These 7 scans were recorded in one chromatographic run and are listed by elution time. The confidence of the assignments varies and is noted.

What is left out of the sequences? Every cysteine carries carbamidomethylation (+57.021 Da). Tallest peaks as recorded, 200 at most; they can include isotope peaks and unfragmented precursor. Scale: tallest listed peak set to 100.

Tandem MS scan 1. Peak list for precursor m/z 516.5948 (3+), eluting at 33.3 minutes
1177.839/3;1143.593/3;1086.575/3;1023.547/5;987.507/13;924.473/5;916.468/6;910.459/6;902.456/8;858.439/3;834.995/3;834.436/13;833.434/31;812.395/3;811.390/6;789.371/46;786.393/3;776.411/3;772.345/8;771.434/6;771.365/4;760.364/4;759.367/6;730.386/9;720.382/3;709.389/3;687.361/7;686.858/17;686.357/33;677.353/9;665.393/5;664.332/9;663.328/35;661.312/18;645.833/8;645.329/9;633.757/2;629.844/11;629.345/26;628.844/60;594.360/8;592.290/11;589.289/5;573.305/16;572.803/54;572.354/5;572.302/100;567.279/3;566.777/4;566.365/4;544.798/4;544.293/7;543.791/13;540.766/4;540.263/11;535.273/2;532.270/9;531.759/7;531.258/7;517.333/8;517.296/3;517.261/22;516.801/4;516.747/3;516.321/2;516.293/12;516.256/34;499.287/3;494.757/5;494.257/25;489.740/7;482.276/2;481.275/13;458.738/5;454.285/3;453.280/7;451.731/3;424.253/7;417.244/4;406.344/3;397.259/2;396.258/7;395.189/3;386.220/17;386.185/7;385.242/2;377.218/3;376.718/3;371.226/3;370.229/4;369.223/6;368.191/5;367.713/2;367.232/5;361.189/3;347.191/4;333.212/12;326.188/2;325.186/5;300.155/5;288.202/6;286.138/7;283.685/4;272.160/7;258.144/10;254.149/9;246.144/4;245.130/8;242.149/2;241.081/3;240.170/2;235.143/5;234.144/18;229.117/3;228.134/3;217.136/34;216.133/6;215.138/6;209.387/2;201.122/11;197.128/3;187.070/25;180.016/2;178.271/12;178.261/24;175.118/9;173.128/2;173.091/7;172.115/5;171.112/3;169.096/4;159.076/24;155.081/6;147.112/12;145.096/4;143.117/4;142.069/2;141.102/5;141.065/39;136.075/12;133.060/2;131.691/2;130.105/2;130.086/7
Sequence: ELQKM[Oxidation]LQEDELR, 0.90
Modified residues: oxidation on M5; Matched intensity: 11%; Cleavages seen: 8 of 11; Peptide ends: one end was not made by the enzyme
Explained peaks: y1 at 175.118 | a2 at 215.138 | y2 at 288.202 | y6-H2O^2 at 386.185 | y6^2 at 395.189 | y3 at 417.244 | y7^2 at 451.731 | b4-H2O at 481.275 | b4-H2O M+1 at 482.276 | b4 at 499.287 | y4 at 532.270 | y5 at 661.312 | y6-H2O at 771.365 | y6-NH3 at 772.345 | y6 at 789.371 | y7 at 902.456

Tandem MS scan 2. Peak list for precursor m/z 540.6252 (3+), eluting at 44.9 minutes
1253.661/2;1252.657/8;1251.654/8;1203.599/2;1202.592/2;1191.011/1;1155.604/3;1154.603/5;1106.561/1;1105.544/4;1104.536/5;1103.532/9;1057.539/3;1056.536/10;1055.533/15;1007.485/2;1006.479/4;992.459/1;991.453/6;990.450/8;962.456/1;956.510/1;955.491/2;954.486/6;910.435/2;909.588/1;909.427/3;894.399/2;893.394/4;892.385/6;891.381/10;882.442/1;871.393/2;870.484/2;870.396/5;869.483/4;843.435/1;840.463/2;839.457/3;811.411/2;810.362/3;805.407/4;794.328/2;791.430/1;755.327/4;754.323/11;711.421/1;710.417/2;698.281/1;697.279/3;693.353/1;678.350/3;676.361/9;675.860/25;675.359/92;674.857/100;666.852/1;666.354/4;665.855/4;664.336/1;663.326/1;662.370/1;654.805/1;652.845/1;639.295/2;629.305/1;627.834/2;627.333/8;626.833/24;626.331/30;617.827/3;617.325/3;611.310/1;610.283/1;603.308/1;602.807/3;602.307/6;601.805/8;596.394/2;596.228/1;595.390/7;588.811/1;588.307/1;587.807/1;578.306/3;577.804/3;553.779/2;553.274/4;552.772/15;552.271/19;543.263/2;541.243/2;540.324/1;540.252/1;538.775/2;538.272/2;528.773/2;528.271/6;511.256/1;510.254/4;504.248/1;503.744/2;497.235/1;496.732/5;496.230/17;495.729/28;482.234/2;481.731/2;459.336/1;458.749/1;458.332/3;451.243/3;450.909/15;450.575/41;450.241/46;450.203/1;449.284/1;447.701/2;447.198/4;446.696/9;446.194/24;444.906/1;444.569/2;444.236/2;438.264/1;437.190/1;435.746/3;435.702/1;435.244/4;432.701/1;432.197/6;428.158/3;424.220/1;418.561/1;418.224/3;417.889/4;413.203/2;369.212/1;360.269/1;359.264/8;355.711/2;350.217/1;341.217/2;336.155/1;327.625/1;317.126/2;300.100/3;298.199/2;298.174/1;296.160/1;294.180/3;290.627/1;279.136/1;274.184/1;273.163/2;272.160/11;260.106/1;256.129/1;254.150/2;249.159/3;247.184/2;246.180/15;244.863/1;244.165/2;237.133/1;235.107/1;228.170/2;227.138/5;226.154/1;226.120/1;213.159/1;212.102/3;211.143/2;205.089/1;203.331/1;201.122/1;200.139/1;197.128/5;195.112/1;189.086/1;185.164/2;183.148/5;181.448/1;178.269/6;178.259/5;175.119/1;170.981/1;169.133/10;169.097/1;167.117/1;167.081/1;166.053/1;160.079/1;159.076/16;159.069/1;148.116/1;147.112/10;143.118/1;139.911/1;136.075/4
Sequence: TGLPPVTDEN[Deamidated]HVIVK, 0.99
Modified residues: deamidation on N10; Matched intensity: 62%; Cleavages seen: 13 of 14
Explained peaks: y1 at 147.112 | y1 M+1 at 148.116 | b2 at 159.076 | b2 M+1 at 160.079 | internal PP-CO at 167.117 | internal PV-CO at 169.133 | internal LP-CO at 183.148 | internal VI-CO at 185.164 | internal PP at 195.112 | internal PV at 197.128 | internal VT at 201.122 | internal LP at 211.143 | internal VI at 213.159 | y2-H2O at 228.170 | internal HV at 237.133 | a3 at 244.165 | y2 at 246.180 | y2 M+1 at 247.184 | b3-H2O at 254.150 | b3 at 272.160 | b3 M+1 at 273.163 | internal PPV at 294.180 | internal PVT at 298.174 | y5^2 at 298.199 | a4 at 341.217 | internal HVI at 350.217 | y6^2 at 355.711 | y3 at 359.264 | y3 M+1 at 360.269 | b4 at 369.212 | internal PVTD at 413.203 | internal HVIV at 449.284 | y12^3 at 450.241 | y12^3 M+1 at 450.575 | y12^3 M+2 at 450.909 | y12^3 M+3 at 451.243 | y4 at 458.332 | y4 M+1 at 459.336 | internal PPVTD at 510.254 | internal PPVTD M+1 at 511.256 | y9^2 at 528.271 | y9^2 M+1 at 528.773 | y10^2 at 577.804 | y10^2 M+1 at 578.306 | y5 at 595.390 | y5 M+1 at 596.394 | y11-H2O^2 at 617.325 | y11-H2O^2 M+1 at 617.827 | y11^2 at 626.331 | y11^2 M+1 at 626.833 | y11^2 M+2 at 627.333 | y11^2 M+3 at 627.834 | internal PPVTDE at 639.295 | y12-H2O^2 at 665.855 | y12-H2O^2 M+1 at 666.354 | y12-H2O^2 M+2 at 666.852 | y12^2 at 674.857 | y12^2 M+1 at 675.359 | y12^2 M+2 at 675.860 | y12^2 M+3 at 676.361 | y6 at 710.417 | y6 M+1 at 711.421 | y7 at 839.457 | y7 M+1 at 840.463 | y8 at 954.486 | y8 M+1 at 955.491 | y9 at 1055.533 | y9 M+1 at 1056.536 | y9 M+2 at 1057.539 | y10 at 1154.603 | y10 M+1 at 1155.604 | y11 at 1251.654 | y11 M+1 at 1252.657 | y11 M+2 at 1253.661

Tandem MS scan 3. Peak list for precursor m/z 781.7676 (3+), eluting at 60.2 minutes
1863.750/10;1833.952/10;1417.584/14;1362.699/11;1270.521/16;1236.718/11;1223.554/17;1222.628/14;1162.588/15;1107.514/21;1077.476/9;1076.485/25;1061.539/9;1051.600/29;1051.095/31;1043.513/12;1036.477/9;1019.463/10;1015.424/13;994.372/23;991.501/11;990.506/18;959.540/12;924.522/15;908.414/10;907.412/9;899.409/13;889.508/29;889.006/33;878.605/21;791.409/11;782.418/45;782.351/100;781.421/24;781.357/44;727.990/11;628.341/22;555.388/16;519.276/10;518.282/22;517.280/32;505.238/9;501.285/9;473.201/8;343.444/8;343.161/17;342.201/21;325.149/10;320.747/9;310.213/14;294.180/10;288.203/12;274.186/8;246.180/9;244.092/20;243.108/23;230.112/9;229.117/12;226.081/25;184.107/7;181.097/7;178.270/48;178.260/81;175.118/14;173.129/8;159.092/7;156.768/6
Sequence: NQGPVAPESVKN[Deamidated]QDPILPVLVK, 0.75; NQGPVAPESVKNQ[Deamidated]DPILPVLVK, 0.10
Explained peaks (first sequence): b2-NH3 at 226.081 | b2 at 243.108 | y2 at 246.180 | internal LPV at 310.213 | y5 at 555.388 | y8 at 878.605 | y16^2 at 889.006 | y16^2 M+1 at 889.508 | y17^2 at 924.522 | y20^2 at 1051.095 | y20^2 M+1 at 1051.600 | y11 at 1236.718

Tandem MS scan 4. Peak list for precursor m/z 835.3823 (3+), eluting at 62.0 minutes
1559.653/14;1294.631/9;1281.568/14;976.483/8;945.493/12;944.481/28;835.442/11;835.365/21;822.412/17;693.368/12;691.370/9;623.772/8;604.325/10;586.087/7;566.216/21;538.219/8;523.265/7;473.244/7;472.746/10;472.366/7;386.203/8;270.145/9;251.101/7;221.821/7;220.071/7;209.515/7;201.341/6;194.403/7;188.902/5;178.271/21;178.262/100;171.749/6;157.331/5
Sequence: FREFLESQEDYDPGWSLQEK selected as M+1, 0.90
Modified residues: none; Matched intensity: 28%; Cleavages seen: 5 of 19
Explained peaks: y3-H2O at 386.203 | y8^2 at 472.746 | y8^2 M+1 at 473.244 | y5 at 604.325 | b5 at 693.368 | b6 at 822.412 | y8 at 944.481 | b10 at 1281.568 | b12 at 1559.653

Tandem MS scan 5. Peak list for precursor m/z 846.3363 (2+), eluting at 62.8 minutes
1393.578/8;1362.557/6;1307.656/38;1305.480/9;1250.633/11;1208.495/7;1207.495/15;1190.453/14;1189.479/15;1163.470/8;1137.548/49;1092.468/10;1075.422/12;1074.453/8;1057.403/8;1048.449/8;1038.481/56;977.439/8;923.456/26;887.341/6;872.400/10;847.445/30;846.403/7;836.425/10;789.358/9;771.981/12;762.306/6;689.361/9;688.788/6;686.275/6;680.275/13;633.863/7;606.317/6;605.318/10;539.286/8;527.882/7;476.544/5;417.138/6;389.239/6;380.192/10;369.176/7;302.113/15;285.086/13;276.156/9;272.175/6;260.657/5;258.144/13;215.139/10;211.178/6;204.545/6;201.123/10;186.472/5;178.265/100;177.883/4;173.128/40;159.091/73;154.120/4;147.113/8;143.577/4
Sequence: SLWDDSTS[Phospho]DSELEK, 0.90; SLWDDSTSDS[Phospho]ELEK, 0.05
Modified residues: phosphorylation on S8; Matched intensity: 34%; Cleavages seen: 9 of 13
Explained peaks (first sequence): y1 at 147.113 | imm(W) at 159.091 | a2 at 173.128 | b2 at 201.123 | y2-H2O at 258.144 | y2 at 276.156 | y3 at 389.239 | y5 at 605.318 | y5 M+1 at 606.317 | b6-H2O at 686.275 | y7-H3PO4 at 789.358 | y7 at 887.341 | y9-H3PO4 at 977.439 | y9-H2O at 1057.403 | y9 at 1075.422 | y10-H3PO4 at 1092.468 | y10 at 1190.453 | y11-H3PO4 at 1207.495 | y11-H3PO4 M+1 at 1208.495 | y11 at 1305.480 | y12-H3PO4 at 1393.578

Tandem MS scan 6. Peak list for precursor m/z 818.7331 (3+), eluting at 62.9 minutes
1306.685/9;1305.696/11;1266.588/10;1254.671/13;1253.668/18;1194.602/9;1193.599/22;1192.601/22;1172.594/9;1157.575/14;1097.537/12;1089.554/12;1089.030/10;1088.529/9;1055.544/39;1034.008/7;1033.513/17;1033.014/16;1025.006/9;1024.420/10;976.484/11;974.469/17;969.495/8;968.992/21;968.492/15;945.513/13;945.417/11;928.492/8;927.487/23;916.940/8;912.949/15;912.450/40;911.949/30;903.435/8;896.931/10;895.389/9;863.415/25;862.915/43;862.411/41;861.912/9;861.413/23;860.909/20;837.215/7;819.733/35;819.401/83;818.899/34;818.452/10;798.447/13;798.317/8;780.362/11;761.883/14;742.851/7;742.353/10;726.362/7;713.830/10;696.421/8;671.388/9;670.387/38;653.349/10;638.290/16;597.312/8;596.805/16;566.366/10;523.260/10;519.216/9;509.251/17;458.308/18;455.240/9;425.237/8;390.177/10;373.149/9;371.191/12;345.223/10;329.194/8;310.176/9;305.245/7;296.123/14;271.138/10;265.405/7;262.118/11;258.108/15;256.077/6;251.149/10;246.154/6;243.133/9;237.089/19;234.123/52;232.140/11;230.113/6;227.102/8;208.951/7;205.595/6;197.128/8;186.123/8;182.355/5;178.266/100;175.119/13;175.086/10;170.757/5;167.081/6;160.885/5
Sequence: NFQELVSDSELHQEQPDLLGR, 0.75; another sequence or form, 0.25
Explained peaks: y1 at 175.119 | y2 at 232.140 | a2 at 234.123 | b2 at 262.118 | y3 at 345.223 | internal QEL at 371.191 | b3-NH3 at 373.149 | b3 at 390.177 | y8-H2O^2 at 455.240 | y4 at 458.308 | b4 at 519.216 | y10^2 at 596.805 | y10^2 M+1 at 597.312 | y11^2 at 653.349 | y6 at 670.387 | y6 M+1 at 671.388 | y7 at 798.447 | y15^2 at 862.411 | y15^2 M+1 at 862.915 | y15^2 M+2 at 863.415 | y16-NH3^2 at 903.435 | y16^2 at 911.949 | y16^2 M+1 at 912.450 | y16^2 M+2 at 912.949 | y8 at 927.487 | y8 M+1 at 928.492 | y17^2 at 968.492 | y17^2 M+1 at 968.992 | y17^2 M+2 at 969.495 | y18^2 at 1033.014 | y18^2 M+1 at 1033.513 | y18^2 M+2 at 1034.008 | y9 at 1055.544 | y19-NH3^2 at 1088.529 | y19-NH3^2 M+1 at 1089.030 | y10 at 1192.601 | y10 M+1 at 1193.599 | y10 M+2 at 1194.602 | y11 at 1305.696

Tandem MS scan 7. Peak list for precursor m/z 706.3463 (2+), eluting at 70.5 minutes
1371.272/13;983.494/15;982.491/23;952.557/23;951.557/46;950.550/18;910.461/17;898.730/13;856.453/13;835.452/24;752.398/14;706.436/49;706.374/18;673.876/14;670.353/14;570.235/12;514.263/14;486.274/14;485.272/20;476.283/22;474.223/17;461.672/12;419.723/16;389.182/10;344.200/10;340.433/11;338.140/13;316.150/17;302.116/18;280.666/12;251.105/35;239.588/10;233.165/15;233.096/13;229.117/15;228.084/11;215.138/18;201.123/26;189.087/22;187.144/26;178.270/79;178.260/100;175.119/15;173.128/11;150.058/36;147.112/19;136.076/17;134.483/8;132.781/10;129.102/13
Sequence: LSNAQGVVSAFSTM, 0.99
Modified residues: none; Matched intensity: 20%; Cleavages seen: 7 of 13; Peptide ends: one end was not made by the enzyme
Explained peaks: y1 at 150.058 | a2 at 173.128 | b2 at 201.123 | y2-H2O at 233.096 | y2 at 251.105 | y3 at 338.140 | b5 at 514.263 | b7 at 670.353 | b8-NH3 at 752.398 | b9 at 856.453 | b10-NH3 at 910.461

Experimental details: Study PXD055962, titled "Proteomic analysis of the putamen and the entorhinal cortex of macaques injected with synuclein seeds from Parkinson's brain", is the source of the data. Recorded for this sample: organism: Papio (baboon). The digest was prepared with trypsin. Which instrument and fragmentation? Orbitrap Fusion Lumos and HCD.